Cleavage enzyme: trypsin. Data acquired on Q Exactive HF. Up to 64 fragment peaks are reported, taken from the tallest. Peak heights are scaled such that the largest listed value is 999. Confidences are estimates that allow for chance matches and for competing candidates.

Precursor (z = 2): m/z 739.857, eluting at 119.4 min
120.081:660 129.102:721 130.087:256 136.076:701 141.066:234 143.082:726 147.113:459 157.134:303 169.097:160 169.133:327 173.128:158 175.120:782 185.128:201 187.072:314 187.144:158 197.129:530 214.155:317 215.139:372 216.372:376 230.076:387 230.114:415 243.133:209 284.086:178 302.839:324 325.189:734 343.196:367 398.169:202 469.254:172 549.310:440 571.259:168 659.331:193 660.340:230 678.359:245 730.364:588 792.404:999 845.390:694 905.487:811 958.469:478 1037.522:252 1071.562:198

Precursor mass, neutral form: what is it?
The m/z less the proton mass (1.00728), all multiplied by 2, is 1477.699 Da.

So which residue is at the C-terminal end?
R = arginine.

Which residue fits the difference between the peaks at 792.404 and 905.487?
Here the gap is 113.083, a match for leucine or isoleucine (L/I) with its residue mass of 113.084.

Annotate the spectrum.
[(175.12, "y1 +R"), (678.36, "y5"), (792.40, "y6 +N"), (905.49, "y7 +L"), (143.08, "b2 +AA"), (120.08, "imm. F")]

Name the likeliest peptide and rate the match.
AAADNMLNEFNLR (firm, 99%)

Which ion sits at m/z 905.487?
Identity of m/z 905.487: y7 - the last 7 residues (LNEFNLR), charge 1+.

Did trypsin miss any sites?
No site was missed.